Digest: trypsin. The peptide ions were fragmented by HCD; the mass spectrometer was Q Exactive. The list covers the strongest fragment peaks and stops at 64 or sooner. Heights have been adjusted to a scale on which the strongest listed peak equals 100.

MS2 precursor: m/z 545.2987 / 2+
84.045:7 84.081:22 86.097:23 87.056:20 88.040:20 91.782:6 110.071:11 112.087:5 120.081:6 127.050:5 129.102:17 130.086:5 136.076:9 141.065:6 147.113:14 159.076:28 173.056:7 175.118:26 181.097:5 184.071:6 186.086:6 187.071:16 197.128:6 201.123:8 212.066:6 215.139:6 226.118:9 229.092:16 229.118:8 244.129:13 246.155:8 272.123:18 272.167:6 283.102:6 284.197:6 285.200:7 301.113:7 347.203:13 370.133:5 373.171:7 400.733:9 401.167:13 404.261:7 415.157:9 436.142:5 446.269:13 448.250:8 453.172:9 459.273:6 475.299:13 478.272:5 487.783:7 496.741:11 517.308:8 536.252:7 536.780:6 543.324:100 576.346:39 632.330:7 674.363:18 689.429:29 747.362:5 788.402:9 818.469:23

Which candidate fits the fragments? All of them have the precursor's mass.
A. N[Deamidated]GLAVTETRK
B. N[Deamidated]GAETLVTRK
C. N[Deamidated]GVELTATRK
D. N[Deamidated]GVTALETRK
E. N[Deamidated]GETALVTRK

C
Compare the matched b and y ions: 5 for A, 5 for B, 11 for C, 8 for D and 5 for E.

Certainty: confident
Interpreted peaks: [(147.11, "y1+"), (404.26, "y3+"), (475.30, "y4+"), (576.35, "y5+"), (689.43, "y6+"), (818.47, "y7+"), (459.27, "y8++"), (487.78, "y9++"), (173.06, "b2+"), (272.12, "b3+"), (401.17, "b4+"), (129.10, "y1-H2O+"), (130.09, "y1-NH3+"), (400.73, "y7-H2O++"), (88.04, "a1+"), (244.13, "a3+"), (373.17, "a4+"), (536.78, "precursor-NH3++"), (84.05, "imm(E-H2O)"), (84.08, "imm(K-NH3)"), (86.10, "imm(L/I)"), (112.09, "imm(R-NH3)")]